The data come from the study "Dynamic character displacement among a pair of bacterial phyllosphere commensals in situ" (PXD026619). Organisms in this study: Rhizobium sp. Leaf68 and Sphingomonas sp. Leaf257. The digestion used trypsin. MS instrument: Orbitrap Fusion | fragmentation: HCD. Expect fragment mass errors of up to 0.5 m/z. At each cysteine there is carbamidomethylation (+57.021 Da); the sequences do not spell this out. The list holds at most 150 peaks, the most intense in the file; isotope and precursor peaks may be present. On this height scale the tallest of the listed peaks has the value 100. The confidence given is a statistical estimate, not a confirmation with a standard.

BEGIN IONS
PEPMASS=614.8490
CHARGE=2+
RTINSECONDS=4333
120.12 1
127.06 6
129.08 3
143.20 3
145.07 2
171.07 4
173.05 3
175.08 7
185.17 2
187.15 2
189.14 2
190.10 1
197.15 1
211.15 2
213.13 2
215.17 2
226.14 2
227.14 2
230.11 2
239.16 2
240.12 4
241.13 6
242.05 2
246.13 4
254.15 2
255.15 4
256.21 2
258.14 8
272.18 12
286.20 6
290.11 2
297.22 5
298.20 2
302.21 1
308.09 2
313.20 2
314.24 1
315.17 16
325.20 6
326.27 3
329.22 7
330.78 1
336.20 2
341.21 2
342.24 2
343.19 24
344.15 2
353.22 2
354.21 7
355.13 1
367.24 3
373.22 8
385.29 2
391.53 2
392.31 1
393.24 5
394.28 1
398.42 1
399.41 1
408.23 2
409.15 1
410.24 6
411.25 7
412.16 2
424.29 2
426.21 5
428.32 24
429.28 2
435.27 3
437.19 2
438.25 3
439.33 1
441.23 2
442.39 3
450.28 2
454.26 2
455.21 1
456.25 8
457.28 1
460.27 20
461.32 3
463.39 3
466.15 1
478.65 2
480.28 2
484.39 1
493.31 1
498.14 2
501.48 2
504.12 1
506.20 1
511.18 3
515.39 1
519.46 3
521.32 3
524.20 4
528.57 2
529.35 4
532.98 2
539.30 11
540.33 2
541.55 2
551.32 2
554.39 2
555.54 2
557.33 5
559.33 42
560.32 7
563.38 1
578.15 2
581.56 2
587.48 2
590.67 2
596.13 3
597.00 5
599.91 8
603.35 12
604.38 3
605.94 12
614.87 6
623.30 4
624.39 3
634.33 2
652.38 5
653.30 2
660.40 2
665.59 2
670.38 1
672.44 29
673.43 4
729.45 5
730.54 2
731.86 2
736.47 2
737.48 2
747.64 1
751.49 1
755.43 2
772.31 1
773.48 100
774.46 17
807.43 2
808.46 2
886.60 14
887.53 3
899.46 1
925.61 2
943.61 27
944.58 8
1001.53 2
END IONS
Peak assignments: 173.05 [b2]; 175.08 [y1]; 254.15 [y2-H2O]; 255.15 [y2-NH3]; 258.14 [a3]; 272.18 [y2]; 286.20 [b3]; 315.17 [a4]; 325.20 [b4-H2O]; 343.19 [b4]; 373.22 [y3]; 428.32 [a5]; 438.25 [b5-H2O]; 456.25 [b5]; 457.28 [b5 13C]; 460.27 [y4]; 461.32 [y4 13C]; 539.30 [b6-H2O]; 557.33 [b6]; 559.33 [y5]; 560.32 [y5 13C]; 605.94 [precursor-H2O++]; 652.38 [b7-H2O]; 653.30 [b7-H2O 13C]; 672.44 [y6]; 673.43 [y6 13C]; 773.48 [y7]; 774.46 [y7 13C]; 886.60 [y8]; 887.53 [y8 13C]; 943.61 [y9]; 944.58 [y9 13C]
Proposed sequence: N[Deamidated]GLGITIVSTPR [confident]
PTMs: deamidation on N1
Error: +0.9 ppm
Cleavages seen: 10 of 11
Measured neutral mass: 1227.683 Da
Order not fixed by the main ion series: N1-G2